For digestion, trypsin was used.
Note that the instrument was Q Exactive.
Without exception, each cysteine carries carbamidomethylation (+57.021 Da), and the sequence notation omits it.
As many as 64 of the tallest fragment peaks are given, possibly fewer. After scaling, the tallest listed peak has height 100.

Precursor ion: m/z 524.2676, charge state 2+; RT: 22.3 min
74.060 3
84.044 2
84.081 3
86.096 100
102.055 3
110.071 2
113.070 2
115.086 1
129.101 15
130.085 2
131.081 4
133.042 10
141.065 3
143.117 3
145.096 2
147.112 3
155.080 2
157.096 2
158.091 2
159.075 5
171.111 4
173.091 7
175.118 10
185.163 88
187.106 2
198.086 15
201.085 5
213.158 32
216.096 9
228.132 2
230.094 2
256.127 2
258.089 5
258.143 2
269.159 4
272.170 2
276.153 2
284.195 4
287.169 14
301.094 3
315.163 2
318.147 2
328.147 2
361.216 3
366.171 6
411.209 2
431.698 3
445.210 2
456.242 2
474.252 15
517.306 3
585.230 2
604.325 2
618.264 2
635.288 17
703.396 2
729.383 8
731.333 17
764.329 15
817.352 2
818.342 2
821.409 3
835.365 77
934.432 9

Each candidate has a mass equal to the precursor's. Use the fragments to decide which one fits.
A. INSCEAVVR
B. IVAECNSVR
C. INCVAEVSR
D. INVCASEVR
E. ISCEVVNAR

Choose B, IVAECNSVR.

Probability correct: 0.99
Fragment ions: 84.044 is imm E-H2O, 86.096 is imm L/I, 102.055 is imm E, 133.042 is imm C(cam), 143.117 is VA-CO internal, 158.091 is y1-NH3, 171.111 is VA internal, 173.091 is AE-CO internal, 175.118 is y1, 185.163 is a2, 187.106 is SV internal, 201.085 is AE internal, 213.158 is b2, 284.195 is b3, 318.147 is y5^2+, 361.216 is y3, 618.264 is y5-NH3, 635.288 is y5, 764.329 is y6, 817.352 is y7-H2O, 818.342 is y7-NH3, 835.365 is y7, 934.432 is y8